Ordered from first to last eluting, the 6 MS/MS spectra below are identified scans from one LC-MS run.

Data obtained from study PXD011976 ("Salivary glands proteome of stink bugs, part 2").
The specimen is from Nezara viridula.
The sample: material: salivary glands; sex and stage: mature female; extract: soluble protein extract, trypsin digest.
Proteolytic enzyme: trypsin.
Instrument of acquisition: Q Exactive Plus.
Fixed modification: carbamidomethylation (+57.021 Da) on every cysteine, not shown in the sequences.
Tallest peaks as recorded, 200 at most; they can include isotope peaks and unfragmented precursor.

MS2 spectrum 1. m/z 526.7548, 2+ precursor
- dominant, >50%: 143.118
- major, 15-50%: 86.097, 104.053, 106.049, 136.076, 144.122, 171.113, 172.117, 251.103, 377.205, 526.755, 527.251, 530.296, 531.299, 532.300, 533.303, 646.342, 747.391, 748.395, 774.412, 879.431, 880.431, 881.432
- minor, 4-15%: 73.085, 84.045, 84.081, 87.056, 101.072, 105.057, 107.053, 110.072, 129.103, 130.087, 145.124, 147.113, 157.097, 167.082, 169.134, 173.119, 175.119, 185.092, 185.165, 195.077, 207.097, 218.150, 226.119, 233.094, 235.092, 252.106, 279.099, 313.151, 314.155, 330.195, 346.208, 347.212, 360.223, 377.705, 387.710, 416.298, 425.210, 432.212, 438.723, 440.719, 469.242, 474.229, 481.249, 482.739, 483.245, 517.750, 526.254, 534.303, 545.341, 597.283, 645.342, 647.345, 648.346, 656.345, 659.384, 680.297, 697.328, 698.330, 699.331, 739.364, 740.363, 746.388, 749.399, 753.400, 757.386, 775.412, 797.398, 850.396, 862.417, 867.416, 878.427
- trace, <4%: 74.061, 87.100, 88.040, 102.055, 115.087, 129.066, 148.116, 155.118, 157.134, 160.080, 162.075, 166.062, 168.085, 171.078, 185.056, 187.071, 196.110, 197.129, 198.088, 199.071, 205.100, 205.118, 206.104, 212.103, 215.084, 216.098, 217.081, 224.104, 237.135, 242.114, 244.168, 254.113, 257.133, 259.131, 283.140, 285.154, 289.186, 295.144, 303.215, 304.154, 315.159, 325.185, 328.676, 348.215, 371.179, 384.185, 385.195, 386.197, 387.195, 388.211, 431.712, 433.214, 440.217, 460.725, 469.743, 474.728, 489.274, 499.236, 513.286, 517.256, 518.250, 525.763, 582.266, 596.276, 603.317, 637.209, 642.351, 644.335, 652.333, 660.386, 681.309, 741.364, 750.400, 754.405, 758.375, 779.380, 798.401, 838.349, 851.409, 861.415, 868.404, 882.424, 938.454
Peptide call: DYDNEIKR
Probability correct: 99%
Other contenders: -
Monoisotopic mass: 1051.4934 Da; Backbone bonds with an ion: 7 of 7
What each peak is:
251.103,a2
86.097,L/I immonium
526.755,prec 2+
774.412,y6
136.076,Y immonium
175.119,y1
659.384,y5
757.386,y6-NH3
84.081,K-NH3 immonium
279.099,b2
387.710,y6 2+
84.045,E-H2O immonium
775.412,y6 M+1
87.056,N immonium
469.242,y7 2+
330.195,y5 2+
545.341,y4
252.106,a2 M+1
416.298,y3
517.750,prec-H2O 2+
469.743,y7 2+ M+1
637.209,b5
660.386,y5 M+1
88.040,a1
303.215,y2
102.055,E immonium
460.725,y7-NH3 2+
518.250,prec-H2O 2+ M+1
87.100,L/I immonium M+1
388.211,y6 2+ M+1

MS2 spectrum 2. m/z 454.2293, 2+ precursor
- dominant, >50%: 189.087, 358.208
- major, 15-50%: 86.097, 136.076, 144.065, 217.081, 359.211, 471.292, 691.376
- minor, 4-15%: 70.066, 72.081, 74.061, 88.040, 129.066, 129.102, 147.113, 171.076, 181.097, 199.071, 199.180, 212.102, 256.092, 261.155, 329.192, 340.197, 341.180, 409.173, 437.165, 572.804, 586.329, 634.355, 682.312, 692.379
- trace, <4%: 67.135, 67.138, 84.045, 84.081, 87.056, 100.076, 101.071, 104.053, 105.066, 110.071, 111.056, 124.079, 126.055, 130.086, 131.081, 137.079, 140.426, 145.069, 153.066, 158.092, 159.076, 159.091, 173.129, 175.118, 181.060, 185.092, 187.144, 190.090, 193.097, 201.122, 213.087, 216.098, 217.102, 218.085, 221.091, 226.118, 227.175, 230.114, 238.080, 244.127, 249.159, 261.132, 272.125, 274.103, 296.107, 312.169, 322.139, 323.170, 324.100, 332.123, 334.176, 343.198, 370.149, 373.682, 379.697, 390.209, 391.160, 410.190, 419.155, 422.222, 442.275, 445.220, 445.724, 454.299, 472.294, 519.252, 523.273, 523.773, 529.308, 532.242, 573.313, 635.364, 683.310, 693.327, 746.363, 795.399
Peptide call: DTGYIPNK
Probability correct: 99%
Other contenders: -
Monoisotopic mass: 906.4447 Da; Backbone bonds with an ion: 6 of 7
What each peak is:
358.208,y3
189.087,a2
86.097,L/I immonium
691.376,y6
136.076,Y immonium
217.081,b2
471.292,y4
359.211,y3 M+1
199.071,b2-H2O
212.102,int(PN)
256.092,b3-H2O
129.102,y1-H2O
692.379,y6 M+1
341.180,y3-NH3
88.040,a1
70.066,P immonium
74.061,T immonium
147.113,y1
261.155,y2
340.197,y3-H2O
409.173,a4
634.355,y5
437.165,b4
472.294,y4 M+1
84.081,K-NH3 immonium
190.090,a2 M+1
445.220,prec-H2O 2+
274.103,b3
193.097,int(GY-CO)
130.086,y1-NH3
419.155,b4-H2O
159.076,int(TG)
244.127,y2-NH3
221.091,int(GY)
218.085,b2 M+1
87.056,N immonium
445.724,prec-H2O 2+ M+1
322.139,int(TGY)
131.081,int(TG-CO)
532.242,b5-H2O
137.079,Y immonium M+1
334.176,int(GYI)

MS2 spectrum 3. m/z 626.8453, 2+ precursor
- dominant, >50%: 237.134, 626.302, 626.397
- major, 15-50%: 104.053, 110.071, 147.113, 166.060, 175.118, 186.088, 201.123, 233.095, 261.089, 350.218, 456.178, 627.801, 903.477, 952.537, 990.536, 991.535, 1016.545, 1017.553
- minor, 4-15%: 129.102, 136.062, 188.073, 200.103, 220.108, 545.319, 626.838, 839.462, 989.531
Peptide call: VHIGQPIM(+15.99)SVR
Probability correct: 90%
Other contenders: -
Monoisotopic mass: 1251.6758 Da; Backbone bonds with an ion: 3 of 10
What each peak is:
237.134,b2
350.218,b3
903.477,y8
104.053,M immonium
175.118,y1
186.088,int(GQ)
110.071,H immonium
1016.545,y9
1017.553,y9 M+1

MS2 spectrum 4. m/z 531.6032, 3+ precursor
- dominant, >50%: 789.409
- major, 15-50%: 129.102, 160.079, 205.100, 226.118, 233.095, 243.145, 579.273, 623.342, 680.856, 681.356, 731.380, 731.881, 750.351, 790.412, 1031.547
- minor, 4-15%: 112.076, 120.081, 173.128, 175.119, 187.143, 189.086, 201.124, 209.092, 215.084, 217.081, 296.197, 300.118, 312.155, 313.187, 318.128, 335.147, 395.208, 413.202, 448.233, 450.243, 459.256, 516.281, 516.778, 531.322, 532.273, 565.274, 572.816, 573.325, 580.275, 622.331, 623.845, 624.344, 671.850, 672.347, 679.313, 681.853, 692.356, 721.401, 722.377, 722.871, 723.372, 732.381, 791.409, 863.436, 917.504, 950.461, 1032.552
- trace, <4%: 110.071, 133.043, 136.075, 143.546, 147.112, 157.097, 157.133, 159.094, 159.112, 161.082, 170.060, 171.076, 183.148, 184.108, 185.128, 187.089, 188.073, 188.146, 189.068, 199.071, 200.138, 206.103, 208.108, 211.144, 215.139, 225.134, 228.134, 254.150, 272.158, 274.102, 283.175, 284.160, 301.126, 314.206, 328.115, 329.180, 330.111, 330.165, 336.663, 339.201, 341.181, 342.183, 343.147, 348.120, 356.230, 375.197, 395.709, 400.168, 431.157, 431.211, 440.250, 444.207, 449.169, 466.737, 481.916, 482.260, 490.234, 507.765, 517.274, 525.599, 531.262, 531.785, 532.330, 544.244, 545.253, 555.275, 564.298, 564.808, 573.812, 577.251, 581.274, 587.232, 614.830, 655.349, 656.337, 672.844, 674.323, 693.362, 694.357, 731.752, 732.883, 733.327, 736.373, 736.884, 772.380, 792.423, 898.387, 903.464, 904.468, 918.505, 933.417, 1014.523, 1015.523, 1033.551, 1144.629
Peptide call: MTDTINKPIMLCR
Probability correct: 99%
Other contenders: -
Monoisotopic mass: 1591.7884 Da; Backbone bonds with an ion: 12 of 12
What each peak is:
789.409,y6
790.412,y6 M+1
731.380,y12 2+
205.100,a2
731.881,y12 2+ M+1
680.856,y11 2+
681.356,y11 2+ M+1
243.145,int(NK)
579.273,y4
623.342,y10 2+
1031.547,y8
233.095,b2
791.409,y6 M+2
732.381,y12 2+ M+2
318.128,int(TDT)
692.356,y5
217.081,int(TD)
448.233,y3
623.845,y10 2+ M+1
175.119,y1
722.377,y12-H2O 2+
917.504,y7
1032.552,y8 M+1
395.208,y6 2+
672.347,y11-NH3 2+
312.155,int(DTI-H2O)
572.816,y9 2+
300.118,int(TDT-H2O)
516.281,y8 2+
187.143,int(TI-CO)
681.853,y11 2+ M+2
459.256,y7 2+
516.778,y8 2+ M+1
624.344,y10 2+ M+2
671.850,y11-H2O 2+
580.275,y4 M+1
215.084,b2-H2O
335.147,y2
189.086,int(TD-CO)
772.380,y6-NH3
183.148,int(PI-CO)
1014.523,b9
672.844,y11-NH3 2+ M+1
1033.551,y8 M+2
918.505,y7 M+1
330.111,b3-H2O
581.274,y4 M+2
431.157,b4-H2O
614.830,y10-NH3 2+
395.709,y6 2+ M+1
228.134,int(IN)
199.071,int(TD-H2O)
693.362,y5 M+1
211.144,int(PI)
133.043,C(cam) immonium
356.230,int(INK)
449.169,b4
732.883,y12 2+ M+3
348.120,b3
525.599,prec-H2O 3+
215.139,int(TI)
431.211,y3-NH3
1144.629,y9
507.765,b9 2+
544.244,b5-H2O
1015.523,b9 M+1
188.146,int(TI-CO) M+1
206.103,a2 M+1
330.165,int(DTI)
342.183,int(PIM)
329.180,int(TIN)
444.207,int(DTIN)
200.138,int(IN-CO)

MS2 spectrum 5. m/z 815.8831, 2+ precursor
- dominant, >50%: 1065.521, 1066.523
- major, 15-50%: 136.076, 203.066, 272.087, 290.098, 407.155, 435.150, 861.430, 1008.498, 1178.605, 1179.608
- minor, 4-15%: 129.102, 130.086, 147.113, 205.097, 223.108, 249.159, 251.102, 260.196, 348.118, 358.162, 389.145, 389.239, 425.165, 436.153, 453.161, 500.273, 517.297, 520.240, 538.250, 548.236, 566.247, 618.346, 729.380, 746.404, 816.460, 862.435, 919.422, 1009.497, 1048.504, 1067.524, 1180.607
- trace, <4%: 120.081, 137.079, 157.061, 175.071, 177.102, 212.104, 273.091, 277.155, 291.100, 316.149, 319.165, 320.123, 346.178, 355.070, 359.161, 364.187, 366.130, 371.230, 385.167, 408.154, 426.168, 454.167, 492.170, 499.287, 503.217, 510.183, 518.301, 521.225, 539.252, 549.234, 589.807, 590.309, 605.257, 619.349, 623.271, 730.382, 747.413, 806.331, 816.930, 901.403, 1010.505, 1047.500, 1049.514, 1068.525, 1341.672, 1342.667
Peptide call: SDSYLGFDQTQELK
Probability correct: 99%
Other contenders: -
Monoisotopic mass: 1629.7522 Da; Backbone bonds with an ion: 12 of 13
What each peak is:
1065.521,y9
1066.523,y9 M+1
1178.605,y10
290.098,b3
272.087,b3-H2O
435.150,b4-H2O
861.430,y7
136.076,Y immonium
1179.608,y10 M+1
1008.498,y8
203.066,b2
1067.524,y9 M+2
453.161,b4
425.165,a4
251.102,int(SY)
223.108,int(SY-CO)
862.435,y7 M+1
618.346,y5
147.113,y1
1009.497,y8 M+1
746.404,y6
389.239,y3
260.196,y2
538.250,a5
249.159,int(YL-CO)
348.118,int(DSY-H2O)
1180.607,y10 M+2
517.297,y4
436.153,b4-H2O M+1
729.380,y6-NH3
548.236,b5-H2O
129.102,y1-H2O
566.247,b5
130.086,y1-NH3
500.273,y4-NH3
205.097,int(GF)
1048.504,y9-NH3
605.257,b6-H2O
364.187,int(SYL)
366.130,int(DSY)
371.230,y3-H2O
346.178,int(SYL-H2O)
426.168,a4 M+1
1049.514,y9-NH3 M+1
175.071,a2
454.167,b4 M+1
619.349,y5 M+1
1068.525,y9 M+3
539.252,a5 M+1
120.081,F immonium
1341.672,y11
730.382,y6-NH3 M+1
589.807,y10 2+
747.413,y6 M+1
291.100,b3 M+1
1010.505,y8 M+2
273.091,b3-H2O M+1
137.079,Y immonium M+1
499.287,y4-H2O
549.234,b5-H2O M+1
1342.667,y11 M+1
320.123,int(GFD)
518.301,y4 M+1
277.155,int(YL)
590.309,y10 2+ M+1
623.271,b6
177.102,int(GF-CO)

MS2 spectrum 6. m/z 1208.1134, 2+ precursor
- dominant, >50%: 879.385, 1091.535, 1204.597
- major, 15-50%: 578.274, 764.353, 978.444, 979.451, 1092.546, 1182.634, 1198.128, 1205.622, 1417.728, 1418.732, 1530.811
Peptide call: EGLLDNQDINVIIVDWSEAGSK
Probability correct: 90%
Other contenders: -
Monoisotopic mass: 2414.1965 Da; Backbone bonds with an ion: 7 of 21
What each peak is:
879.385,y8
1091.535,y10
978.444,y9
1417.728,y13
764.353,y7
1530.811,y14
1092.546,y10 M+1
578.274,y6
1418.732,y13 M+1
979.451,y9 M+1